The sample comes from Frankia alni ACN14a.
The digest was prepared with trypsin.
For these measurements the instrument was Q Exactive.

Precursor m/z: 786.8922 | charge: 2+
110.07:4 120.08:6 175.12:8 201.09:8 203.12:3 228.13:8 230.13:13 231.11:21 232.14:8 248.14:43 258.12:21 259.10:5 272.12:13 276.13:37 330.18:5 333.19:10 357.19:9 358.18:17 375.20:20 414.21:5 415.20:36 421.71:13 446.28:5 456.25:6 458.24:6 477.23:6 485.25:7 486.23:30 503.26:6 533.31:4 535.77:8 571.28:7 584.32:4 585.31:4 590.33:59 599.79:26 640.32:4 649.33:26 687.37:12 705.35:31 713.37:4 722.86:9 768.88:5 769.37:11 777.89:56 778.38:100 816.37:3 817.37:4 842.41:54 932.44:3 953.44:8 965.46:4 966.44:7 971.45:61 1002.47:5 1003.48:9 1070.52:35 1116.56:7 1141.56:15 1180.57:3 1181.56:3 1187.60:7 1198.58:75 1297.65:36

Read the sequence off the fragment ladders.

Precursor m/z 786.8922, charge 2+, neutral mass 1571.770 Da.

y series, reading in from the C-terminus, initial value water plus a proton (19.018):
y1 175.12: +156.10 = R
y2 232.14: +57.02 = G
y3 333.19: +101.05 = T
y4 446.28: +113.09 = L/I
y5 533.31: +87.03 = S
y6 590.33: +57.02 = G
y7 705.35: +115.02 = D
y8 842.41: +137.06 = H
y9 971.45: +129.04 = E
y10 1070.52: +99.07 = V
y11 1141.56: +71.04 = A
y12 1198.58: +57.02 = G
y13 1297.65: +99.07 = V
Whole peptide (MH+) minus the last y ion: 275.13 = perhaps F + Q, or K + M(+15.99) (order unknown)

b series, N-terminal end first, starting from the mass of a proton (1.007):
b2 276.13: +275.12 = perhaps F + Q, or K + M(+15.99) (order unknown)
b3 375.20: +99.07 = V
b 503.26: +128.06 = perhaps Q, or A + G (order unknown)

These steps get as far as <275.12>VGAVEHDGSLTGR, leaving the gaps open. I and L are not distinguished.

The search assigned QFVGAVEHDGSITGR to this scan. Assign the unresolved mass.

275.12: QF, 275.127 by calculation
Whole peptide: calculated 1571.769 Da, measured 1571.770.

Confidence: almost certain, 99%
Peak labels:
* 110.07 = imm H
* 120.08 = imm F
* 175.12 = y1
* 228.13 = VGA internal
* 232.14 = y2
* 248.14 = a2
* 258.12 = b2-H2O
* 276.13 = b2
* 333.19 = y3
* 357.19 = b3-H2O
* 358.18 = b3-NH3
* 375.20 = b3
* 414.21 = b4-H2O
* 415.20 = b4-NH3
* 421.71 = y8(2+)
* 446.28 = y4
* 477.23 = y9-H2O(2+)
* 485.25 = b5-H2O
* 486.23 = y9(2+)
* 503.26 = b5
* 533.31 = y5
* 535.77 = y10(2+)
* 571.28 = y11(2+)
* 584.32 = b6-H2O
* 585.31 = b6-NH3
* 590.33 = y6
* 599.79 = y12(2+)
* 640.32 = y13-H2O(2+)
* 649.33 = y13(2+)
* 705.35 = y7
* 713.37 = b7-H2O
* 722.86 = y14(2+)
* 777.89 = precursor-H2O(2+)
* 778.38 = precursor-NH3(2+)
* 842.41 = y8
* 953.44 = y9-H2O
* 965.46 = b9-H2O
* 966.44 = b9-NH3
* 971.45 = y9
* 1070.52 = y10
* 1141.56 = y11
* 1180.57 = y12-H2O
* 1181.56 = y12-NH3
* 1198.58 = y12
* 1297.65 = y13